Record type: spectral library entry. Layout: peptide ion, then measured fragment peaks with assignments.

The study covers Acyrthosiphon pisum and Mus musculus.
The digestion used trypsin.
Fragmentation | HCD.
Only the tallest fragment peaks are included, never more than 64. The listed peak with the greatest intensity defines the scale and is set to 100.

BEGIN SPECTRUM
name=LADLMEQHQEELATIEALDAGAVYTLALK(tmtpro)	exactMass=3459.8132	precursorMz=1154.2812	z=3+
110.071:6% "imm(H)"
120.081:11%
136.076:11% "imm(Y)"
157.134:5% "a2"
175.119:6%
178.053:14%
185.128:6% "b2"
187.144:11% "internal-TI-CO"
210.025:11%
215.139:12% "internal-TI"
227.139:5%
229.155:7%
230.170:14%
243.134:8% "internal-EL"
268.166:10% "internal-LAT-H2O"
286.176:5% "internal-LAT"
300.156:16% "b3"
305.215:10% "tag ion"
314.171:9% "internal-ELA"
315.130:7% "internal-DAGA"
344.182:7% "internal-TIE"
388.288:7%
413.239:5% "b4"
415.219:8% "internal-ELAT"
450.317:5%
451.320:100% "y1"
548.374:5%
564.404:69% "y2"
635.442:71% "y3"
662.796:20% "b11^2"
698.315:5%
719.338:11% "b12^2"
719.839:12% "b12^2 iso1"
732.495:22%
739.833:5%
748.526:29% "y4"
754.857:10% "b13^2"
796.375:34% "b14-H2O^2"
803.530:5%
805.380:12% "b14^2"
849.573:35% "y5"
852.918:8% "b15-H2O^2"
853.418:11% "b15-H2O^2 iso1"
917.436:5% "b16-H2O^2"
926.441:7% "b16^2"
938.439:8% "b8"
962.464:6%
1012.637:51% "y6"
1066.500:9% "b9"
1073.347:15%
1100.394:11%
1111.705:15% "y7"
1182.742:7% "y8"
1195.541:10% "b10"
1239.766:15% "y9"
1310.804:5% "y10"
1324.584:29% "b11"
1425.829:5% "y11"
1437.669:20% "b12"
1508.706:26% "b13"
1591.742:15% "b14-H2O"
1609.755:9% "b14"
1704.826:5% "b15-H2O"
1705.831:7% "b15-H2O iso1"
END SPECTRUM
Match confidence: 99%

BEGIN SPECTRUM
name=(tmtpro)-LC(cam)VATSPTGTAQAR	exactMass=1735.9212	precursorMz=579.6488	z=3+
110.071:15%
116.016:10%
120.081:5%
136.076:5%
155.081:6% "internal-AT-H2O"
157.097:4% "internal-SP-CO"
171.076:12%
171.113:10% "internal-VA"
173.092:3% "internal-AT"
175.119:14% "y1"
178.053:8%
185.092:3% "internal-SP"
199.108:6% "internal-PT"
210.025:4%
214.119:3%
230.170:4%
242.114:3%
246.156:3% "y2"
254.150:5%
275.671:3%
289.668:14%
293.698:6%
305.214:8% "tag ion"
339.202:5%
374.215:3% "y3"
388.288:3%
390.303:5% "a1"
401.214:13% "y8^2"
418.298:40% "b1"
425.244:3%
435.325:11%
445.253:7% "y4"
451.320:6%
487.320:23%
546.300:7% "y5"
550.334:7% "a2"
566.347:3%
577.327:4%
586.388:6%
603.321:42% "y6"
649.402:15% "a3"
664.845:4%
677.397:63% "b3"
686.357:6% "y7-H2O"
704.368:53% "y7"
714.352:10%
720.440:3% "a4"
739.384:4%
748.434:36% "b4"
757.394:5%
783.410:12% "y8-H2O"
784.398:7% "y8-NH3"
801.421:100% "y8"
831.471:12% "b5-H2O"
849.482:9% "b5"
870.442:4% "y9-H2O"
888.453:25% "y9"
918.504:6% "b6-H2O"
936.516:4% "b6"
953.480:4%
971.490:3% "y10-H2O"
989.501:23% "y10"
1059.562:3%
1060.537:5% "y11"
END SPECTRUM
Match confidence: 99%

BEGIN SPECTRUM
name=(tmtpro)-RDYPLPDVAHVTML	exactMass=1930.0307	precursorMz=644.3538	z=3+
110.071:89% "imm(H)"
120.081:2%
136.076:3% "imm(Y)"
157.097:4%
178.053:1%
181.108:2% "internal-AH-CO"
201.123:2% "internal-VT"
205.101:6% "internal-TM-CO"
209.103:1% "internal-AH"
209.140:2% "internal-HV-CO"
213.087:2% "internal-PD"
233.096:3% "internal-TM"
237.135:2% "internal-HV"
263.143:3% "y2"
288.675:3% "b2^2"
302.161:1%
308.172:2% "internal-VAH"
312.156:1% "internal-PDV"
348.257:1%
418.733:1% "b4^2"
451.320:1%
461.278:2%
475.275:4% "b5^2"
480.936:5%
482.156:2%
490.268:8%
491.279:2%
500.167:1%
513.959:1%
520.252:1% "internal-PDVAH"
523.290:1%
542.300:1%
550.969:10%
553.193:1%
556.973:4%
559.317:2% "b2-NH3"
576.343:2% "b2"
580.814:3%
581.189:3%
581.315:47% "b7^2"
599.199:3%
616.853:2%
630.354:3%
630.849:34% "b8^2"
652.371:9%
665.867:4%
666.368:100% "b9^2"
720.900:7%
722.380:3% "b3-NH3"
734.897:12% "b10^2"
921.548:2% "a5"
932.518:2% "b5-NH3"
949.544:3% "b5"
1003.497:1%
1004.497:1%
1161.624:5% "b7"
1170.593:1%
1173.603:2%
1174.602:3%
1176.613:2%
1177.612:2%
1260.693:2% "b8"
1303.735:5% "a9"
1331.729:11% "b9"
END SPECTRUM
Match confidence: 99%